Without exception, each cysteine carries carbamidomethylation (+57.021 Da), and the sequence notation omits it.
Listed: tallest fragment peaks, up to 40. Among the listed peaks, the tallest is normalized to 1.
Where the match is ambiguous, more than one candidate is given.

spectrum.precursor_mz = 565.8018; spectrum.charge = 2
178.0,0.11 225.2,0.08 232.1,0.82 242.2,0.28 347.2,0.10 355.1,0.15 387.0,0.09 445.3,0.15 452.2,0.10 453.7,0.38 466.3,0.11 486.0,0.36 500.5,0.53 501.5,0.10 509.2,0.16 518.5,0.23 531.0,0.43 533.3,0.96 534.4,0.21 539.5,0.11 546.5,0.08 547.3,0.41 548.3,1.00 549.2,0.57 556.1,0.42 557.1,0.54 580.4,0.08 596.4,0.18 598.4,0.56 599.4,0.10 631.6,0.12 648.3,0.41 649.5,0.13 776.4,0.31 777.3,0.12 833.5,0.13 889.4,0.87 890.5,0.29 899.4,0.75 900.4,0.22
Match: IQLKDWN[Deamidated]GR - 99%
Monoisotopic mass: 1129.5880 Da
Share of listed intensity explained: 57%
Backbone bonds with an ion: 7 of 8
Observed mass: 1129.589 Da
Order not fixed by the main ion series: G8-R9
Explained peaks: 225.2 b2-NH3; 232.1 y2; 242.2 b2; 347.2 y3; 355.1 b3; 445.3 y7²⁺; 466.3 b4-NH3; 509.2 y8²⁺; 533.3 y4; 534.4 y4 M+1; 557.1 prec-H2O²⁺; 580.4 b5-H2O; 598.4 b5; 599.4 b5 M+1; 648.3 y5; 776.4 y6; 777.3 y6 M+1; 889.4 y7; 890.5 y7 M+1; 899.4 b7; 900.4 b7 M+1

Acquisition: Protein digestion was performed with trypsin. Mass spectrometer: LTQ Orbitrap. Expect fragment mass errors of up to 0.5 m/z.